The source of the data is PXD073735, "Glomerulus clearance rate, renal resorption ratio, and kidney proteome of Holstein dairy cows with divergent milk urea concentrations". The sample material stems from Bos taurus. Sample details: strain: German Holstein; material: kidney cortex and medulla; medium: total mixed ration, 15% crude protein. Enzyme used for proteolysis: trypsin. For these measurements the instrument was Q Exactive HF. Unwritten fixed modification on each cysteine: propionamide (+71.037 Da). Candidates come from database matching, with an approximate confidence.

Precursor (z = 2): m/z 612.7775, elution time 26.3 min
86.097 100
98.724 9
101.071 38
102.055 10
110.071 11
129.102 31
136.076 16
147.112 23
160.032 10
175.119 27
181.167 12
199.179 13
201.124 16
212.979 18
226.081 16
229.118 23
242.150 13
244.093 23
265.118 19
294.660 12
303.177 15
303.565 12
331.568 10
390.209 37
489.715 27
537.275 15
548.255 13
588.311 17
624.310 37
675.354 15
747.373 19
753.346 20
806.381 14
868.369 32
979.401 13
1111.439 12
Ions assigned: 175.119: y1, 303.177: y2, 390.209: y3, 537.275: y4, 624.310: y5, 753.346: y6, 868.369: y7, 229.118: b2, 979.401: y8-NH3, 489.715: y8-H2O^2+, 201.124: a2, 244.093: internal DQ, 86.097: imm L/I, 101.071: imm Q, 102.055: imm E
Best hit: LDQDESFSQR
Estimated confidence: confident
Other possibilities: none found
Elemental formula: C50H77N15O21
Intensity explained: 58%
Backbone bonds with an ion: 8 of 9
Taxon: Bos taurus
Observed mass: 1223.540 Da
Order not fixed by the main ion series: L1-D2